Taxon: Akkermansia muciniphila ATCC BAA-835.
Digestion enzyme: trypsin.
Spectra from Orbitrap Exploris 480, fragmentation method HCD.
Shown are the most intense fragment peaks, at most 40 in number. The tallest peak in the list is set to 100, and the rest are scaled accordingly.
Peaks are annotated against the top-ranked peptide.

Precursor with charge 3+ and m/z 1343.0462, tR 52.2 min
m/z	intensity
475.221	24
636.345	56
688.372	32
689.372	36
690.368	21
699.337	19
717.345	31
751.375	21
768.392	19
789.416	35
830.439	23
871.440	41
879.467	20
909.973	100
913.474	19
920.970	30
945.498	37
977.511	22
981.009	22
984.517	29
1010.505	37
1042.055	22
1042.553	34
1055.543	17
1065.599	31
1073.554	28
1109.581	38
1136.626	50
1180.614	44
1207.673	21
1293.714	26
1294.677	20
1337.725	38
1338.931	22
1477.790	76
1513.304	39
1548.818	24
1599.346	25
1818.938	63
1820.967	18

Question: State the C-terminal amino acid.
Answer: Arginine, symbol R.

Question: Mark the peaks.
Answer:
y6 636.35
y7 751.38
y8 879.47
y9 1010.51
y10 1109.58
y11 1180.61
y12 1293.71
y17 1818.94
y17^2 909.97
y18^2 945.50
y19^2 981.01
y23^2 1207.67
y28^2 1477.79
y29^2 1513.30
y30^2 1548.82
y31^2 1599.35
b4 475.22
b6 717.35
b7 830.44
b10 1073.55
b16^2 871.44
b17^2 920.97
b18^2 977.51
b6-H2O 699.34
b8-H2O 913.47
b9-H2O 984.52
b10-H2O 1055.54

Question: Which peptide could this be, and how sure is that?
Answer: LTMELELTAAPEGKEQVLLAAPEGELLAVMKDGTVGFR [99%]

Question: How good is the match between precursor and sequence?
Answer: Since the calculated m/z is 1343.0425, the error works out to +2.7 ppm.

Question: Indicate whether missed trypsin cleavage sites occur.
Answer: Cleavage did not occur after K14 and K31; the total is 2.

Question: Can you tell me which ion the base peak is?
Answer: The ion y17^2 gives the peak at m/z 909.973; it corresponds to the last 17 residues (PEGELLAVMKDGTVGFR), charge 2+.